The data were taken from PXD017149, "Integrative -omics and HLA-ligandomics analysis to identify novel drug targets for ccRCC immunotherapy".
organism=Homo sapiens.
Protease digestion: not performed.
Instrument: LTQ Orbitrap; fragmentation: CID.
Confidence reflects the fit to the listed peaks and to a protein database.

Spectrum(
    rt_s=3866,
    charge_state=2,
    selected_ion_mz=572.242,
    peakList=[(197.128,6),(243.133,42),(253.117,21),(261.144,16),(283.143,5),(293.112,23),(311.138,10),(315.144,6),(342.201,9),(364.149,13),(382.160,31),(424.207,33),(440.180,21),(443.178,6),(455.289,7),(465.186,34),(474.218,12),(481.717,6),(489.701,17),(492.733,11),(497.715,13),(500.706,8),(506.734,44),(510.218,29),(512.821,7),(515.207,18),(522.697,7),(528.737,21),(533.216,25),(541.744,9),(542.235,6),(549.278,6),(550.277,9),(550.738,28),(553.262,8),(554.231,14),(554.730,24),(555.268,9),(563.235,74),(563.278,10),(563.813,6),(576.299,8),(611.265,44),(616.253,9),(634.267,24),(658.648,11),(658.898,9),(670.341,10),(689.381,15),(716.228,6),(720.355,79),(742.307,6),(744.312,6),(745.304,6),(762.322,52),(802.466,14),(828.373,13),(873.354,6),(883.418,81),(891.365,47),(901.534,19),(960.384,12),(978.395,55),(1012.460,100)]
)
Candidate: WQSMTQESF (near certain, 98%)
Modified residues: none
Calculated monoisotopic mass: 1142.4703 Da
Matched intensity: 36%
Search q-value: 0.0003
Source protein: SUN domain-containing protein 2 (SUN2, Q9UH99)
Measured neutral mass: 1142.469 Da
Residues whose order the peaks leave open: W1-Q2
Matched peaks: [(563.235, "p-H2O++"), (978.395, "b8"), (762.322, "b6"), (891.365, "b7"), (611.265, "y5"), (382.160, "y3"), (510.218, "y4"), (533.216, "b4"), (634.267, "b5"), (253.117, "y2"), (515.207, "b4-H2O"), (364.149, "y3-H2O"), (960.384, "b8-H2O"), (616.253, "b5-H2O"), (742.307, "y6"), (744.312, "b6-H2O"), (873.354, "b7-H2O"), (315.144, "b2")]
Likely interfering peptide: KESEVFYEL (2+, m/z 572.28): y2 261.144, y3 424.207, b4 474.218, y5 670.341, b6 720.355, b7 883.418, b8 1012.460